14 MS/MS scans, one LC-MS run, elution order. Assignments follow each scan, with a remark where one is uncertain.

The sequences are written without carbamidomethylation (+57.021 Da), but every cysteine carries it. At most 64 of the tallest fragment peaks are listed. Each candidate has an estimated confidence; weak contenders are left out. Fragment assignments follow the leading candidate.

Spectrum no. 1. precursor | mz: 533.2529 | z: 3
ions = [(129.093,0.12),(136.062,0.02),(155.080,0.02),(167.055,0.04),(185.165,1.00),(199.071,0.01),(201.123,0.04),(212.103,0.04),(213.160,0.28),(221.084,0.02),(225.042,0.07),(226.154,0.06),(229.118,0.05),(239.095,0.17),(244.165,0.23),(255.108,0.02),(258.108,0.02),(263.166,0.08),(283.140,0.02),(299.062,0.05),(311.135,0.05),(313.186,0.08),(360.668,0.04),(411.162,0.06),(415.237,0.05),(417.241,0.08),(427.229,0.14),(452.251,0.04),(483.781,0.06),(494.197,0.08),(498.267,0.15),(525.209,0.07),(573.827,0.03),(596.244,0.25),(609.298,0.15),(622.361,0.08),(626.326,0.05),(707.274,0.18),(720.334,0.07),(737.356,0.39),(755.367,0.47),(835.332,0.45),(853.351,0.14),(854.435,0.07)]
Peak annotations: none made
Best hit: no peptide assigned

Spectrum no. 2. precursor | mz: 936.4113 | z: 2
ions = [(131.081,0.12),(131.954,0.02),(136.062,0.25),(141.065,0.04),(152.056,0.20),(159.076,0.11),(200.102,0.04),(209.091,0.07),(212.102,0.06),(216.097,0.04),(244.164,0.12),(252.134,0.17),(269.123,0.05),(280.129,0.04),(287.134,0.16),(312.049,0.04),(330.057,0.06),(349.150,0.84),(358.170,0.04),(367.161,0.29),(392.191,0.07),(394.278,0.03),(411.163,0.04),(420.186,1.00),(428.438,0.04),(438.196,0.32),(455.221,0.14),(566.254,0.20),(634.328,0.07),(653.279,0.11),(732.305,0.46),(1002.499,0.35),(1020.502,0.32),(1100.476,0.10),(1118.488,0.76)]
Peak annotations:
b5-18 420.186
b4-18 349.150
y10 1118.488
y6 732.305
y10-98 1020.502
b5 438.196
b4 367.161
b6 566.254
a3 252.134
SAQ internal 287.134
PASAQ internal 455.221
AS-28 internal 131.081
y2 244.164
AS internal 159.076
b7 653.279
y10-18 1100.476
y6-98 634.328
b2 209.091
SAQ-18 internal 269.123
AS-18 internal 141.065
AQ internal 200.102
y3 411.163
b3 280.129
ASAQ internal 358.170
QS internal 216.097
Best hit: [-17.0265]-QPASAQSTPSTTPHSS[+79.9663]PK (confidence 0.95)
Molecular formula: C75H119N22O32P
Cleavages seen: 10 of 17
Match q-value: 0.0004
Source protein: Putative monooxygenase p33MONOX (KIAA1191, Q96A73)
Location: 168-185

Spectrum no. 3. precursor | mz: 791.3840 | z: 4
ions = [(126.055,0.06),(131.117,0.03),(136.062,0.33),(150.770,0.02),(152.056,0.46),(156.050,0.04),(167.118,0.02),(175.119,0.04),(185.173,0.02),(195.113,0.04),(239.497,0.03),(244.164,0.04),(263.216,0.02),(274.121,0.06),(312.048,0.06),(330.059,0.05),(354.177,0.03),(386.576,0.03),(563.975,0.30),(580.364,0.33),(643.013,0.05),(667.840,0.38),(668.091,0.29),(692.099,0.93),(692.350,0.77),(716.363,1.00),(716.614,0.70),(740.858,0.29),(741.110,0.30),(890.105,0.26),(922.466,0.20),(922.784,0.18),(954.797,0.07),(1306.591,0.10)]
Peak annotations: none made
Best hit: unidentified

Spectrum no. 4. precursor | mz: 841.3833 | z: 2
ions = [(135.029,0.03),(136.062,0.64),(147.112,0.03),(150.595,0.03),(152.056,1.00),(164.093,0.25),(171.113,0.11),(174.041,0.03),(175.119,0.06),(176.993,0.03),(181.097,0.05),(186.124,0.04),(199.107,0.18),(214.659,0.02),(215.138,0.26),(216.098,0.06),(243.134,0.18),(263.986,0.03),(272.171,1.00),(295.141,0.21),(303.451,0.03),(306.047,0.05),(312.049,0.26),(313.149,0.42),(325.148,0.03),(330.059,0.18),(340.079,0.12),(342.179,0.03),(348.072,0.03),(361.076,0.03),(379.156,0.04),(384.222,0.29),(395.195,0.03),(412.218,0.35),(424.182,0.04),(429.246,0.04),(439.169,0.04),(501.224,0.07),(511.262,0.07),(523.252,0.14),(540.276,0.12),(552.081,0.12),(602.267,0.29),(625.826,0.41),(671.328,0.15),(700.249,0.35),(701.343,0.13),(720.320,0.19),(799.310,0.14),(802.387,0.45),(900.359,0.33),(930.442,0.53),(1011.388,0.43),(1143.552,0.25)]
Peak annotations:
y2 272.171
y8-98 930.442
y7-98 802.387
y8-17 1011.388
PTN internal 313.149
PTNV internal 412.218
y5 700.249
y7 900.359
y5-98 602.267
a2 215.138
y10-98 1143.552
PTN-18 internal 295.141
y12^2 720.320
b2 243.134
PT internal 199.107
y12-98^2 671.328
y6 799.310
y6-98 701.343
PTNVQ internal 540.276
PT-28 internal 171.113
y4-98 501.224
y1 175.119
TN internal 216.098
PT-18 internal 181.097
y3 439.169
NVQ internal 342.179
Best hit: LEPTNVQTVTCS[+79.9663]PR (confidence 0.99)
Molecular formula: C66H113N20O27PS
Cleavages seen: 7 of 13
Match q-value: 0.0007
Source protein: Cell division control protein 6 homolog (CDC6, Q99741)
Location: 34-47

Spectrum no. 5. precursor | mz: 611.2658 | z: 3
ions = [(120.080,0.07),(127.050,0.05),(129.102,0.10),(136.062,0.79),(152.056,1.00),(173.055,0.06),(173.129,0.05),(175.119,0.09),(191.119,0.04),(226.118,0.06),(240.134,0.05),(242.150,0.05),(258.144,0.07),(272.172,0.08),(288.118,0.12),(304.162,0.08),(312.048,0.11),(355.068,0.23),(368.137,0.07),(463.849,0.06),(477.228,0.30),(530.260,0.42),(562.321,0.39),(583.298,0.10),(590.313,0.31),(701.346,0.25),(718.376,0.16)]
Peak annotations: none made
Best hit: no confident match

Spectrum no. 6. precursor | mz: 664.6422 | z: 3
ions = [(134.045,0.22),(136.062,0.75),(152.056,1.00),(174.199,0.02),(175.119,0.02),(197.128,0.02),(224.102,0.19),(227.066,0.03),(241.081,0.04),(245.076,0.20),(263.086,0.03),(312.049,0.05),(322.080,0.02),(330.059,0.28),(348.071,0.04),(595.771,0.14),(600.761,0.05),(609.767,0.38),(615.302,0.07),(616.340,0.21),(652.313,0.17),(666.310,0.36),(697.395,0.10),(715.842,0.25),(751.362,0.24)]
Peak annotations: none made
Best hit: unidentified

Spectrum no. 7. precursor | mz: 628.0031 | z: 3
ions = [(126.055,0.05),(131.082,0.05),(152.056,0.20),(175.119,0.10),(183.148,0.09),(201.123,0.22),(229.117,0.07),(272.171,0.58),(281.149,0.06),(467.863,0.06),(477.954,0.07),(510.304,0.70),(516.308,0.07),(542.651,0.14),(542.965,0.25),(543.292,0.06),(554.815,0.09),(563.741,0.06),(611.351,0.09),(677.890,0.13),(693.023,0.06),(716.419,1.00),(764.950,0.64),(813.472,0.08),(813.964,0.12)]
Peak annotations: none made
Best hit: not identified

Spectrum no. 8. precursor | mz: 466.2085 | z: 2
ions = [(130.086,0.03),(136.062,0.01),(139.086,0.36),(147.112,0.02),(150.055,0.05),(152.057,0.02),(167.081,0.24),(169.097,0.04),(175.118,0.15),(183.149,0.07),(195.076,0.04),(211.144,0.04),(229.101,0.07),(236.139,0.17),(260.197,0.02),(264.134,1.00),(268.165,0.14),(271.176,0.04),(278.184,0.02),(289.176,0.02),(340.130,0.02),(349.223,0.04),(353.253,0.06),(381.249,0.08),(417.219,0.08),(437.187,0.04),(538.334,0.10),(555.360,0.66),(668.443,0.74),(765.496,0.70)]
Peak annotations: none made
Best hit: not identified

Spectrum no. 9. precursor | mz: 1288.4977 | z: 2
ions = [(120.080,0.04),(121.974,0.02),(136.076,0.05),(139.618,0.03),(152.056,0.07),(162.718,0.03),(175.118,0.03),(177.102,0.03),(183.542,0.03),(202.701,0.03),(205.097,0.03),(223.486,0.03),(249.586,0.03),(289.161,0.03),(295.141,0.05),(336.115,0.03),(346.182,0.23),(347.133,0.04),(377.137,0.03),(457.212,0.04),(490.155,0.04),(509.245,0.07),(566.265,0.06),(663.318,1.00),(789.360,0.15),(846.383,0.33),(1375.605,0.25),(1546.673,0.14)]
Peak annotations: none made
Best hit: no reliable match

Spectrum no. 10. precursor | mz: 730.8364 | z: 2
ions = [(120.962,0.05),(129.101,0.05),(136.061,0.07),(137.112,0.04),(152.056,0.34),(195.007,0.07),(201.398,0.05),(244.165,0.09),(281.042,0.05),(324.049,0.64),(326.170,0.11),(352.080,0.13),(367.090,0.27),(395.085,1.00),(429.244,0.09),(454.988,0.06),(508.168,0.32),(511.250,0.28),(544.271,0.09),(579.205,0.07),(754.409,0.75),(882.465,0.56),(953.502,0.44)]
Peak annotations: none made
Best hit: none found

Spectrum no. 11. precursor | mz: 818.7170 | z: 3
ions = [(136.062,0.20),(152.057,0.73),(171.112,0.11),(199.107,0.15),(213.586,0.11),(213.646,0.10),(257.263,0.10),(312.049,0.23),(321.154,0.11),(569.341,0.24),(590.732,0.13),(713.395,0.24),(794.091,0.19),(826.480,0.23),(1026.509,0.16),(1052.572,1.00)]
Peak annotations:
y10 1052.572
y7 713.395
y5 569.341
y8 826.480
PT internal 199.107
LG internal 171.112
Best hit: [-17.0265]-QLQQS[+79.9663]PTPTCPTPELGSPLPSR (confidence 0.25); or [-17.0265]-QLQQSPT[+79.9663]PTCPTPELGSPLPSR (confidence 0.15); or [-17.0265]-QLQQSPTPTCPT[+79.9663]PELGSPLPSR (confidence 0.15)

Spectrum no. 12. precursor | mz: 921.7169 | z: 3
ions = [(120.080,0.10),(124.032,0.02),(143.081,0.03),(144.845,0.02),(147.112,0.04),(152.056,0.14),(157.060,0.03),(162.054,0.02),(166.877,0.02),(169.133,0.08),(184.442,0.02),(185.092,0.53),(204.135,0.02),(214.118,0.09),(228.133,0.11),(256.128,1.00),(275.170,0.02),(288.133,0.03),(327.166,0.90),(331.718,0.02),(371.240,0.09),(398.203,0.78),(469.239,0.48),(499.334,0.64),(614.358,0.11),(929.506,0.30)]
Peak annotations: none made
Best hit: unknown

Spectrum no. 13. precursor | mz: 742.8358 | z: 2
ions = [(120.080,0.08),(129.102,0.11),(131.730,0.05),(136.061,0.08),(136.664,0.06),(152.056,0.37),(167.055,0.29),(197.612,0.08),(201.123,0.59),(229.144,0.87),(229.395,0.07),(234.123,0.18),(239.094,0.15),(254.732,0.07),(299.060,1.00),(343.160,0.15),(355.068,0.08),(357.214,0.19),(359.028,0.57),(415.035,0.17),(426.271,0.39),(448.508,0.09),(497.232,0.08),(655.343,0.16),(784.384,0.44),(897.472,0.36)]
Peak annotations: none made
Best hit: not identified

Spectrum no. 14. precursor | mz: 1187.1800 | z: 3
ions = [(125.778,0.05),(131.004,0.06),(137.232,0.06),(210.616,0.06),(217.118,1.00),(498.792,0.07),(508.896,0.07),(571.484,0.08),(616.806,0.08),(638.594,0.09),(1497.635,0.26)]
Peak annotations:
y2 217.118
b16 1497.635
Best hit: HSQEQGSGGQASAASNPPSFFTT[+79.9663]PTSDGAFELAPT (confidence 0.25); or HSQEQGSGGQASAASNPPSFFTTPTS[+79.9663]DGAFELAPT (confidence 0.10); or HSQEQGSGGQASAASNPPS[+79.9663]FFTTPTSDGAFELAPT (confidence 0.10); or HSQEQGSGGQASAASNPPSFFT[+79.9663]TPTSDGAFELAPT (confidence 0.05)

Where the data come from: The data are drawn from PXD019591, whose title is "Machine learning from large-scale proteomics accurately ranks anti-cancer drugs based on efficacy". Sampled organism(s): Homo sapiens. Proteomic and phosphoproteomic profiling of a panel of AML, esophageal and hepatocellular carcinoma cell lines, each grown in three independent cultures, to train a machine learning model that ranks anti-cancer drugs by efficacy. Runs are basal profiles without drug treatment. Conditions of this sample: material: cancer cell line. The proteins were cleaved with trypsin. Which instrument? Q Exactive Plus.